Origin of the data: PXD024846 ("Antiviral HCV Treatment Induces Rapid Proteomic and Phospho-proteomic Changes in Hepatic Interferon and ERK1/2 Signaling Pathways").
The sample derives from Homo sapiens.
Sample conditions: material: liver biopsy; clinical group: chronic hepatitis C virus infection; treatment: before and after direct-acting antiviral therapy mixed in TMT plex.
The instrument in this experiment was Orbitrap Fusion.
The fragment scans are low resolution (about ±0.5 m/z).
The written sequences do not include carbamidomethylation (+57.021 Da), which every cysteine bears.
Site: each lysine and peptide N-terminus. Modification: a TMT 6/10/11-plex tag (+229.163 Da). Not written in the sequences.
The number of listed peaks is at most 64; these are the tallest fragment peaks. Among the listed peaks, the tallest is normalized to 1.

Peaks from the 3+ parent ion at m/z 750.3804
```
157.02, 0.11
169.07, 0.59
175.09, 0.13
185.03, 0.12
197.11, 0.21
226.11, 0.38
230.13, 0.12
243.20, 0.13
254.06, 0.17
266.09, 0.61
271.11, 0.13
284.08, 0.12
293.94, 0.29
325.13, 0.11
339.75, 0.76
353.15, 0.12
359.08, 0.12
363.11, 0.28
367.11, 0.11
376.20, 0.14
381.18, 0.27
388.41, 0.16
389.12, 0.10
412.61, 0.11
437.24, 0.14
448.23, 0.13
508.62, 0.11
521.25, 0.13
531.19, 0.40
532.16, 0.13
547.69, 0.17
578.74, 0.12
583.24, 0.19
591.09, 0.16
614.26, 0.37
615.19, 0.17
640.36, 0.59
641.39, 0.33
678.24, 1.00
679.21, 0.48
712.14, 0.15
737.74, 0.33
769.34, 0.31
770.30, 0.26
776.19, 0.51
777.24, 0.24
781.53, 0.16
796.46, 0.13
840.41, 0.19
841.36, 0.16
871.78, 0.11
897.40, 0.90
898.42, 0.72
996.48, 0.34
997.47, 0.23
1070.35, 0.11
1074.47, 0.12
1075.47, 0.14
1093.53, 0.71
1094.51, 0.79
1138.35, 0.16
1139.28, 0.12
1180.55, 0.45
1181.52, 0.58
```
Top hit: AM(+15.99)T(+79.97)M(+15.99)PPVSPVGAEGPVVLR
Probability: 0.98
Other possibilities: -
Mods: oxidation on M2, phosphorylation on T3 and oxidation on M4
Elemental formula: C92[13C]4H163N23[15N]O31PS2
Precursor error: -0.3 ppm
Intensity explained: 48%
Cleavages seen: 11 of 18
Protein: Spectrin beta chain, non-erythrocytic 2 (SPTBN2, O15020)
Protein's organism: Homo sapiens
Neutral mass: 2248.119 Da
Identified fragments:
- 175.09: y1 +R
- 583.24: y5
- 640.36: y6 +G
- 769.34: y7 +E
- 840.41: y8 +A
- 897.40: y9 +G
- 996.48: y10 +V
- 1093.53: y11 +P
- 547.69: y11++
- 1180.55: y12 +S
- 591.09: y12++
- 737.74: y15++ +PPV
- 448.23: b2 +AM(+15.99)
- 776.19: b4 +T(+79.97)M(+15.99)
- 157.02: y1-H2O
- 271.11: y2-NH3
- 531.19: b3-H3PO4
- 678.24: b4-H3PO4
- 1138.35: b8-H2O
- 796.46: b13-H2O++
- 578.74: b9-H3PO4++ or b8++
- 532.16: b3-H3PO4 13C
- 641.39: y6 13C
- 679.21: b4-H3PO4 13C
- 777.24: b4 13C
- 997.47: y10 13C
- 1139.28: b8-H2O 13C